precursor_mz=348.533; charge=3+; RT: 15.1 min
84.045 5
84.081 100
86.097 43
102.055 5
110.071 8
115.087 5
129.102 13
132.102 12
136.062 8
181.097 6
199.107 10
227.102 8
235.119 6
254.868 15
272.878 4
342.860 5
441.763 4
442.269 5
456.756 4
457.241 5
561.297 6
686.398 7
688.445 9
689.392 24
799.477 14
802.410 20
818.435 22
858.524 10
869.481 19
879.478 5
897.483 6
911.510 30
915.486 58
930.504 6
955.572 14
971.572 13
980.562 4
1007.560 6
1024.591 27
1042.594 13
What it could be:
- KPEKERGSL, firm
PTMs: none | Calculated monoisotopic mass: 1042.5771 Da | Matched intensity: 49%
Fragment ions:
Imm-E-H2O	84.045
Imm-K-NH3	84.081
Imm-L/I	86.097
Imm-E	102.055
y(1)	132.102
precursor-NH3+++	342.860
y(5)	561.297
y(6)	689.392
y(7)	818.435
y(8)-H2O	897.483
y(8)	915.486

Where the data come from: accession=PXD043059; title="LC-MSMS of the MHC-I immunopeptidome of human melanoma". Sample from Homo sapiens. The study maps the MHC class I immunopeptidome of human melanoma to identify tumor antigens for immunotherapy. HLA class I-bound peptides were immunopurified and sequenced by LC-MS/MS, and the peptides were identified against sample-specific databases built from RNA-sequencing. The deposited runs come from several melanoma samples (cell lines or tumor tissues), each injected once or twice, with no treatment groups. Conditions of this sample: extract: MHC class I immunoprecipitated peptides. Prep note: protease digestion skipped. The mass spectrometer used for acquisition was orbitrap.